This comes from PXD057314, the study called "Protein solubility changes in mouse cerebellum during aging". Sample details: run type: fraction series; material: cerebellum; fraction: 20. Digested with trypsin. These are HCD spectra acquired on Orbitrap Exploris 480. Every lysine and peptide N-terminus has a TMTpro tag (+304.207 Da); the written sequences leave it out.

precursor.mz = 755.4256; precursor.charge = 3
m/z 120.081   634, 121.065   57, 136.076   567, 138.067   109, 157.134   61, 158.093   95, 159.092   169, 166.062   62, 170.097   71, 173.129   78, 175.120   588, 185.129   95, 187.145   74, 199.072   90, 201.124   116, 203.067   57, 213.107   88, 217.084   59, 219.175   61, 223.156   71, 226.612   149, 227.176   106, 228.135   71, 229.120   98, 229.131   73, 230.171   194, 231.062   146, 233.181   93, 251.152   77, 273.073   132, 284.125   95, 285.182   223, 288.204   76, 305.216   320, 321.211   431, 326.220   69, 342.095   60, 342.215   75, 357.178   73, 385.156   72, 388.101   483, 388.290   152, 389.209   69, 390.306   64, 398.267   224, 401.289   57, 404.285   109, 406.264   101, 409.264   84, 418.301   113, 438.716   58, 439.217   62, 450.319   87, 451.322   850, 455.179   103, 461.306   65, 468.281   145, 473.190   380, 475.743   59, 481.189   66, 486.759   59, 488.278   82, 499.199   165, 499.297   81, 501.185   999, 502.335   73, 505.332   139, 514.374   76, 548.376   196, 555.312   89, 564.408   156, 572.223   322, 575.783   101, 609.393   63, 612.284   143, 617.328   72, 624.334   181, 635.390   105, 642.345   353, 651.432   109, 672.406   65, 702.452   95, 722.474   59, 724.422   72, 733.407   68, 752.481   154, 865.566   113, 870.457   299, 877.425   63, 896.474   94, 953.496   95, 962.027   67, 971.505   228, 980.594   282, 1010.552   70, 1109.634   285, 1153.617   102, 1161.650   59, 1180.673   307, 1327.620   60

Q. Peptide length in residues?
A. 17 amino acid residues.

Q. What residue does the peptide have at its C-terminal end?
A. R, that is, arginine.

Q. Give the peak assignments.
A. 175.120 = y1 | 288.204 = y2 | 401.289 = y3 | 514.374 = y4 | 651.432 = y5 | 326.220 = y5^2 | 752.481 = y6 | 865.566 = y7 | 980.594 = y8 | 1109.634 = y9 | 1180.673 = y10 | 468.281 = b1 | 555.312 = b2 | 642.345 = b3 | 870.457 = b5 | 971.505 = b6 | 158.093 = y1-NH3 | 624.334 = b3-H2O | 953.496 = b6-H2O | 136.076 = imm Y | 305.216 = cleaved tag

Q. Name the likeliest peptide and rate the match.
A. {"YSSIDTLAEDLTHLLIR": 0.99}

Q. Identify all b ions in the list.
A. b1, b2, b3, b5 and b6.

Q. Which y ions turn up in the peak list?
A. y1, y2, y3, y4, y5, y6, y7, y8, y9 and y10.